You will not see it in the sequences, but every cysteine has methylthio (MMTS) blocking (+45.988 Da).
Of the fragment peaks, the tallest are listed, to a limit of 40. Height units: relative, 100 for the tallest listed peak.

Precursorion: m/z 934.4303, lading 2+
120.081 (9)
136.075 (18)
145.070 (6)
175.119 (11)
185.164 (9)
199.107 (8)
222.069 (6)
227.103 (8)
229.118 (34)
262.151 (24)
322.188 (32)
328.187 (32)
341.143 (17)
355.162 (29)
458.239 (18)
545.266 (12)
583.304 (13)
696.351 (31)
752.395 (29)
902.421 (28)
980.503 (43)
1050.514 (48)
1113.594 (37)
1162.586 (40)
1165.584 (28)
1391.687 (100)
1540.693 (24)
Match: IDVCPENAEVTLTDFR (high)
Chemical formula: C79H126N20O28S2; Theoretical neutral mass: 1866.8492 Da; Error: -1.7 ppm; Bond coverage: 8 of 15; Measured neutral mass: 1866.846 Da; Order not shown by the fragments: I1-D2, P5-E6, N7-A8, E9-V10, T11-D14
Peaks accounted for: y12 1391.687; y8 980.503; b2 229.118; y2 322.188; b3 328.187; y12^2 696.351; y6 752.395; y10 1165.584; y13 1540.693; internal-PEN 341.143; y10^2 583.304; y1 175.119; imm. F 120.081; internal-PE-CO 199.107; internal-PE 227.103

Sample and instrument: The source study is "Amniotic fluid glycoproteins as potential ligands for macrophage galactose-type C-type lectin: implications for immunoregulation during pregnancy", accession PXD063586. Origin (species): Homo sapiens. Experimental condition: material: amniotic fluid. Digestion protease: trypsin. The peptides were measured on Orbitrap Exploris 480.